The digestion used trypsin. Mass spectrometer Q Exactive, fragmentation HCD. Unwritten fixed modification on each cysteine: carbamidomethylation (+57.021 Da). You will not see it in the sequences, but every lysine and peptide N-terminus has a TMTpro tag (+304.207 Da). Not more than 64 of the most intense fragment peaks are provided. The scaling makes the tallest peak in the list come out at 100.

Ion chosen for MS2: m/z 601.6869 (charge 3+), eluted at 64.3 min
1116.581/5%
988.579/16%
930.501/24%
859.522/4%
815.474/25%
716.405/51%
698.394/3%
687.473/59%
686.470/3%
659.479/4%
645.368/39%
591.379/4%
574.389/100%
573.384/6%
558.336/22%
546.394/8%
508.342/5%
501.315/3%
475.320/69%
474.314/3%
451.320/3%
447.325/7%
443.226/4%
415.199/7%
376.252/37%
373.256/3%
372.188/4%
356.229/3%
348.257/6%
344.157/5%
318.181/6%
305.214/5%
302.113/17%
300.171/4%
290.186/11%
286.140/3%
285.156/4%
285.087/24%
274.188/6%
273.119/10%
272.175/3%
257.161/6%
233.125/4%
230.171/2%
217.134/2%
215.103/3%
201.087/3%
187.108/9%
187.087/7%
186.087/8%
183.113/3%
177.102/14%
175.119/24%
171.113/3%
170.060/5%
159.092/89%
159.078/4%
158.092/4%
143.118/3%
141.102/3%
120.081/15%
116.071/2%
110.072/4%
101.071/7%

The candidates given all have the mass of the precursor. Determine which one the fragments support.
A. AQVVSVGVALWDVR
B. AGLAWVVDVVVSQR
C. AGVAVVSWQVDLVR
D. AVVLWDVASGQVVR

D (AVVLWDVASGQVVR). Ion matches (b and y): 3 for A, 2 for B, 3 for C and 15 for D.

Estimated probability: 0.99
Matched peaks: 175.119 y1, 274.188 y2, 373.256 y3, 501.315 y4, 558.336 y5, 645.368 y6, 716.405 y7, 815.474 y8, 930.501 y9, 1116.581 y10, 376.252 b1, 475.320 b2, 574.389 b3, 687.473 b4, 988.579 b6, 158.092 y1-NH3, 257.161 y2-NH3, 356.229 y3-NH3, 698.394 y7-H2O, 348.257 a1, 447.325 a2, 546.394 a3, 659.479 a4, 143.118 internal VA-CO, 159.078 internal AS, 171.113 internal VA, 186.087 internal GQ, 187.108 internal DV-CO, 215.103 internal DV, 272.175 internal LW-CO, 273.119 internal SGQ, 285.156 internal GQV, 286.140 internal DVA, 300.171 internal LW, 302.113 internal WD, 344.157 internal ASGQ, 372.188 internal SGQV, 415.199 internal LWD, 101.071 Imm-Q, 159.092 Imm-W, 305.214 intact tag